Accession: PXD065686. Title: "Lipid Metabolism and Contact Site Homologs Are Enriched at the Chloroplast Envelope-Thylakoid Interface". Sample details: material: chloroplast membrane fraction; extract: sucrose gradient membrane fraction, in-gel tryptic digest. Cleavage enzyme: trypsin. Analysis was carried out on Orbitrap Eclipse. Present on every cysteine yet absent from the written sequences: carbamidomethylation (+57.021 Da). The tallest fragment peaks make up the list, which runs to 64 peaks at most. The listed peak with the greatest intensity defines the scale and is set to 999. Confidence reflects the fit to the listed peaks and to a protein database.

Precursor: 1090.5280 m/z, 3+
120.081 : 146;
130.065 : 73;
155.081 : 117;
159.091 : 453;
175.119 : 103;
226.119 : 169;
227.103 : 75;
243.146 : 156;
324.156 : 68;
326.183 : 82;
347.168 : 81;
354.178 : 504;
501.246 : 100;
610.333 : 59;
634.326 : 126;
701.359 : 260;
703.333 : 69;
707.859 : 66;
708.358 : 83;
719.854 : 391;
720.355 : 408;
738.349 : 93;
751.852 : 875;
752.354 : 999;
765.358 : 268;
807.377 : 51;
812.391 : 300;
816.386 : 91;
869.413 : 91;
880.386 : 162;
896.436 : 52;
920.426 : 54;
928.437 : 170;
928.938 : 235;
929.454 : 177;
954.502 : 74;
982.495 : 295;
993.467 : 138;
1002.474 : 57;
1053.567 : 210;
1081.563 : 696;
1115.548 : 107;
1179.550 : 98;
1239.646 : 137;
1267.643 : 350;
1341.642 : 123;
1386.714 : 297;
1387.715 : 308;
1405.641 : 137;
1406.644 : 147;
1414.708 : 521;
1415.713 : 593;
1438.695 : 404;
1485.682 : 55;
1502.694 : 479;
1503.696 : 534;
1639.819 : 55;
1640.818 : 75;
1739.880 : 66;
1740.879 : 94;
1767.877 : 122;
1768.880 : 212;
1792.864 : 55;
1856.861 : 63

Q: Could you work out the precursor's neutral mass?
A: The m/z less the proton mass (1.00728), all multiplied by 3, is 3268.562 Da.

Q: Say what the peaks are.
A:
y(1) +R	175.119
y(3) +GD	347.168
y(7)	765.358
y(8) +D	880.386
y(9) +L	993.467
y(10) +W	1179.550
y(12) +PE	1405.641
y(13) +P	1502.694
y(13)++	751.852
y(17)++	928.437
b(5)	610.333
b(7) +SD	812.391
b(8) +G	869.413
b(9) +L	982.495
b(10) +V	1081.563
b(11) +W	1267.643
b(11)++	634.326
b(12) +F	1414.708
b(12)++	707.859
b(15) +PGA	1639.819
b(16) +Q	1767.877
y(7)-CH4SO	701.359
y(8)-CH4SO	816.386
y(10)-CH4SO	1115.548
y(12)-CH4SO	1341.642
y(13)-CH4SO	1438.695
y(13)-NH3	1485.682
y(13)-CH4SO++	719.854
y(17)-CH4SO++	896.436
b(2)-NH3++	120.081
a(9)	954.502
a(10)	1053.567
a(11)	1239.646
a(12)	1386.714
a(16)	1739.880
int. PG	155.081
int. QP	226.119
int. PE	227.103
int. PPE	324.156
int. PGAQ	354.178
int. PPEWLD	738.349
imm(W)	159.091
b(12)++ M+1	708.358
y(13)-CH4SO++ M+1	720.355
y(13)++ M+1	752.354
y(17)++ M+1	928.938
a(12) M+1	1387.715
y(12) M+1	1406.644
b(12) M+1	1415.713
y(13) M+1	1503.696
b(15) M+1	1640.818
a(16) M+1	1740.879
b(16) M+1	1768.880

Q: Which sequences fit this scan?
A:
1. VRQPESDGLVWFPGAQPPEWLDGTM(+15.99)IGDR - almost certain, 99%

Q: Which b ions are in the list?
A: b5, b7, b8, b9, b10, b11, b12, b15 and b16.

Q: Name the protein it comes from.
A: Chlorophyll a-b binding protein, chloroplastic (KIW84_053733, A0A9D5AGK9, Pisum sativum), residues 49 to 77.

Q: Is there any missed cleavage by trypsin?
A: Missed after R2; count 1.